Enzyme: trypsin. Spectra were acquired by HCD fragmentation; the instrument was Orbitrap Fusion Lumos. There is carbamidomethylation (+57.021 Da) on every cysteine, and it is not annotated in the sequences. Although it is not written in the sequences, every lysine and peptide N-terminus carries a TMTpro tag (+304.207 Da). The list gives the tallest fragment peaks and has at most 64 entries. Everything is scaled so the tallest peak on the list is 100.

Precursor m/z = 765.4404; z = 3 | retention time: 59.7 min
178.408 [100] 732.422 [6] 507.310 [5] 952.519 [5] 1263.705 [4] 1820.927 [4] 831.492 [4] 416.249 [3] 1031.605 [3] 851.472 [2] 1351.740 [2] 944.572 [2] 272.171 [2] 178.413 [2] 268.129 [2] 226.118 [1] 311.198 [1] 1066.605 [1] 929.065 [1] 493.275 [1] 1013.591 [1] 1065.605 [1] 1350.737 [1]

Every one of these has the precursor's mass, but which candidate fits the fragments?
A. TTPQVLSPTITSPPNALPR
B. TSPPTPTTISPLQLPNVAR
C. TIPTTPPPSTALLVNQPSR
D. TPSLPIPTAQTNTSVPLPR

Option A, TTPQVLSPTITSPPNALPR. Matching the b and y ions to the spectrum gives 11 for A, 0 for B, 0 for C and 1 for D.

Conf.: secure
Matched peaks:
- 272.171: y2
- 493.275: internal PPNAL
- 507.310: b2
- 732.422: b4
- 831.492: b5
- 851.472: y8
- 944.572: b6
- 952.519: y9
- 1013.591: b7-H2O
- 1031.605: b7
- 1065.605: y10
- 1066.605: y10 isotope
- 1263.705: y12
- 1350.737: y13